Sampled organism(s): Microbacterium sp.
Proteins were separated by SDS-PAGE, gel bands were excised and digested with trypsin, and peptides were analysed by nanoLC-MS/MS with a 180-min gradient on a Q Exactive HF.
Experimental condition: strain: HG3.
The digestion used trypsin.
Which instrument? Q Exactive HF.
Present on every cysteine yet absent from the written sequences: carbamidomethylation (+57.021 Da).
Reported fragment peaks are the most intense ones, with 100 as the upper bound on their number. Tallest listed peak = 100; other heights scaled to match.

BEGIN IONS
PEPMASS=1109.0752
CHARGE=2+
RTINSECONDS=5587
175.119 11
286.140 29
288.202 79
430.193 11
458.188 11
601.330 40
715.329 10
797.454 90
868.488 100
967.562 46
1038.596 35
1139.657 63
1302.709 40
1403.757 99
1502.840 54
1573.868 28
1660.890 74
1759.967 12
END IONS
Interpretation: GDDGLVSAVTYTAVAPVPTDLR (almost certain)
PTMs: none
Elemental formula: C97H157N25O34
Share of listed intensity explained: 100%
Bonds covered: 14 of 21
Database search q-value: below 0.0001
Neutral mass: 2216.136 Da
Residues the ladder does not order: G1-L5, P16-V17, P18-D20
Ions assigned:
mz,ion
868.488,y8+
1403.757,y13+
797.454,y7+
288.202,y2+
1660.890,y16+
1139.657,y11+
1502.840,y14+
967.562,y9+
1302.709,y12+
601.330,y5+
1038.596,y10+
286.140,internal DGL
1573.868,y15+
1759.967,y17+
458.188,b5+
430.193,a5+
175.119,y1+
715.329,b8+